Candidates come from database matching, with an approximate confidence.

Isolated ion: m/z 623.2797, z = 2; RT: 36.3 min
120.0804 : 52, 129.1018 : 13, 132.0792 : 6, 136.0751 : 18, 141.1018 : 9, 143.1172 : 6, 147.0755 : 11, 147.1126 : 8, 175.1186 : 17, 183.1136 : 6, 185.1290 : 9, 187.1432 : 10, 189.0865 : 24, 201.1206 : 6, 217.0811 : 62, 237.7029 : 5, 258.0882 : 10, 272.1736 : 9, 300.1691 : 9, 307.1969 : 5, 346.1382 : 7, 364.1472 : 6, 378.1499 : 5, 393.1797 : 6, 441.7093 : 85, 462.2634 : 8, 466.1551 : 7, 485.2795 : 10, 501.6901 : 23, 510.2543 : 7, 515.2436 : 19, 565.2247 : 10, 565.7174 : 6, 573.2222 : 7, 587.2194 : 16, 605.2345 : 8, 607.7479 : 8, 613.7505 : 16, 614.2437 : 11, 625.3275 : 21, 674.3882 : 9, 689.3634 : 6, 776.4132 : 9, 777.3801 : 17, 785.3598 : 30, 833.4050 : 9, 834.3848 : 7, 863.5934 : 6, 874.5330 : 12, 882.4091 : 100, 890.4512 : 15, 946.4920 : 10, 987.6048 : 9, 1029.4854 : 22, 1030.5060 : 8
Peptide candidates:
#1 SEFPC[+57.0215]YSLSR	near certain
Modifications: carbamidomethylation on C5
Elemental formula: C54H80N14O18S
Monoisotopic mass: 1244.5496 Da
Precursor mass error: -3.8 ppm
Backbone bonds with an ion: 6 of 9
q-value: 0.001
Order not fixed by the main ion series: S1-E2, S7-S9
Annotated peaks:
ion	m/z
F immonium	120.08
Y immonium	136.08
y1	175.12
int(SL-H2O)	183.11
a2	189.09
int(SL)	201.12
b2	217.08
int(PC[+57.0215])	258.09
b3-H2O	346.14
b3	364.15
y6++	393.18
y7++	441.71
y4	462.26
y8++	515.24
y5	625.33
y6	785.36
y7	882.41
y8	1029.49

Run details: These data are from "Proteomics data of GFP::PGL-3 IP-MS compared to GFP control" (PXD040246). Organism(s): Caenorhabditis elegans. Embryo extracts incubated with GFP-Trap beads, washed, boiled in SDS buffer, SDS-PAGE and in-gel digestion; nanoLC (C18, 73-min gradient) on Orbitrap Exploris 480 with FAIMS Pro (CV -45/-65), DDA, label-free quantification. Sample details: material: embryos; treatment: heat stress (26 °C); extract: GFP-Trap immunoprecipitation. Digestion protease: trypsin. MS/MS on Orbitrap Exploris 480, fragmentation by HCD.